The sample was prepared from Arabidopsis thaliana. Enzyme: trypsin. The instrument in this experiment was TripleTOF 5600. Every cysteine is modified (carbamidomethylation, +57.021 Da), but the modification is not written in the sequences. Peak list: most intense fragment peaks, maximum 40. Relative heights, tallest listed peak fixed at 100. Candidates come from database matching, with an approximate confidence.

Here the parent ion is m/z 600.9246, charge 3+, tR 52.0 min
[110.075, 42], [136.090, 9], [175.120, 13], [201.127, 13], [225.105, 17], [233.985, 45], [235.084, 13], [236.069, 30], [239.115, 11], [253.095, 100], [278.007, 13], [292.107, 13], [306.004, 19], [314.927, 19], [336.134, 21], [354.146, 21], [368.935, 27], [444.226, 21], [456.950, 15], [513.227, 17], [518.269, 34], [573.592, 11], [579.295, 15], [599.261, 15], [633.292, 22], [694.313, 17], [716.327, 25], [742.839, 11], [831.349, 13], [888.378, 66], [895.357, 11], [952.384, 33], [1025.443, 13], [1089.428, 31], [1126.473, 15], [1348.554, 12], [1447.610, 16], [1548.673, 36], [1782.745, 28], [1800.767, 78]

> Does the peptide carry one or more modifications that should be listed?
Yes, specifically oxidation on M11.

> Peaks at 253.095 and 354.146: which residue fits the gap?
Observed difference: 101.051. Matching residue: threonine (T). Residue mass: 101.048.

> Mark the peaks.
175.120 y1
235.084 b2-H2O
253.095 b2
336.134 b3-H2O
354.146 b3
518.269 y4
633.292 y5
694.313 b7-H2O
888.378 y8-CH4SO
895.357 y7
952.384 y8
1025.443 y9-CH4SO
1089.428 y9
1348.554 y12
1447.610 y13
1548.673 y14
1800.767 prec

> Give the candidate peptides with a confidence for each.
1. DHTVSATHGDM[+15.9949]DQNTR, 0.99

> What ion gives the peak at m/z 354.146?
m/z 354.146 is labelled b3, which refers to the first 3 residues (DHT), charge 1+.

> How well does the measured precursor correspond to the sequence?
The deviation from the calculated m/z of 600.9237 is +1.5 ppm.

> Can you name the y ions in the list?
y1, y4, y5, y7, y8, y9, y12, y13 and y14.